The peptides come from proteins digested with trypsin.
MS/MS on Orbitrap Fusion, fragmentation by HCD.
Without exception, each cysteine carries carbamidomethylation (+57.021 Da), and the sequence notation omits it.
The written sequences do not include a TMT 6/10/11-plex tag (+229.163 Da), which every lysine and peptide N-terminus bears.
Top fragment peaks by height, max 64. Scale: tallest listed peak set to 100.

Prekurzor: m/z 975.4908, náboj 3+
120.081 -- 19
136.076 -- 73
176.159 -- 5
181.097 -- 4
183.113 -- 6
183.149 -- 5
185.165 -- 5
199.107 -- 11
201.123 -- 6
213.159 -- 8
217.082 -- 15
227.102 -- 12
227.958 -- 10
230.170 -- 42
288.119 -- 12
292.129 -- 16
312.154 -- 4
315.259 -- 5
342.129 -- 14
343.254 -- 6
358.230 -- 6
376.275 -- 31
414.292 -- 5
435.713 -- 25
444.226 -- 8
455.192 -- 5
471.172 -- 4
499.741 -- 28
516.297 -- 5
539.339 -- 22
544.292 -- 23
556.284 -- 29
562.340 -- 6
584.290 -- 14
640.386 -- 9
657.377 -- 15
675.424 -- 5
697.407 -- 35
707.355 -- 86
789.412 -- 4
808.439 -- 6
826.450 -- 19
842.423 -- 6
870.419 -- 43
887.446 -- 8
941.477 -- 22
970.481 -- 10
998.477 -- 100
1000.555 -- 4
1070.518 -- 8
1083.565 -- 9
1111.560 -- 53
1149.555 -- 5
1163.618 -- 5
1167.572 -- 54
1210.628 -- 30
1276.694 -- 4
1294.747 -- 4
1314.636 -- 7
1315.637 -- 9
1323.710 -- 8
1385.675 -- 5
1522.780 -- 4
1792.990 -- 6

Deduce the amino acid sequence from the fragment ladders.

Precursor at m/z 975.4908 and 3+, hence neutral mass 2923.451 Da.

Here is the y series, read from the C-terminus and starting from water plus a proton (19.018):
y1 376.275: +357.257 = K(+229.16)
y2 539.339: +163.064 = Y
y3 640.386: +101.047 = T
y4 697.407: +57.021 = G
y5 826.450: +129.043 = E
y6 941.477: +115.027 = D
y7 1070.518: +129.041 = E
y8 1167.572: +97.054 = P
y9 1314.636: +147.064 = F
y10 1385.675: +71.039 = A
Final y -> MH+: 1538.78 = unidentified residues

b series, read from the N-terminus, beginning at a proton (1.007):
b1 358.230: +357.223 = Q with the terminal +229.16
b(n) 544.292: +186.062 = a gap that fits W, or A + D, or E + G (order open)
b(n) 707.355: +163.063 = Y
b(n) 870.419: +163.064 = Y
b(n) 998.477: +128.058 = Q
b(n) 1111.560: +113.083 = L/I
b(n) 1210.628: +99.068 = V
b(n) 1323.710: +113.082 = L/I

Across the two ladders, b 1323.710 to the complement of y 1385.675: 216.08 = a gap that fits D + T, or E + S (order open)

Partial sequence: Q(186.062 Da)YYQLVL(216.08 Da)AFPEDEGTYK. Mass does not tell L from I, so L stands for either.

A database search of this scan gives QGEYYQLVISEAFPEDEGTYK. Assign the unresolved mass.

GE accounts for the 186.062 gap (calc. 186.064).
SE accounts for the 216.08 gap (calc. 216.075).
Peptide mass: 2923.453 Da (calculated).

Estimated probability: 99%
Labelled peaks: {"imm(F)": 120.081, "imm(Y)": 136.076, "internal IS-H2O": 183.113, "internal LV-CO": 185.165, "internal PE-CO": 199.107, "internal IS": 201.123, "internal LV": 213.159, "internal SE": 217.082, "internal PE": 227.102, "tag ion": 230.170, "internal SEA": 288.119, "internal YQ": 292.129, "internal PED": 342.129, "b1": 358.230, "y1": 376.275, "internal YYQ": 455.192, "internal PEDE": 471.172, "a3": 516.297, "y2": 539.339, "b3": 544.292, "y8²⁺": 584.290, "y3": 640.386, "y4": 697.407, "b4": 707.355, "y5-H2O": 808.439, "y5": 826.450, "a5": 842.423, "b5": 870.419, "y6": 941.477, "a6": 970.481, "b6": 998.477, "y7": 1070.518, "a7": 1083.565, "b7": 1111.560, "y8-H2O": 1149.555, "y8": 1167.572, "b8": 1210.628, "y9": 1314.636, "y9 iso1": 1315.637, "b9": 1323.710, "y10": 1385.675}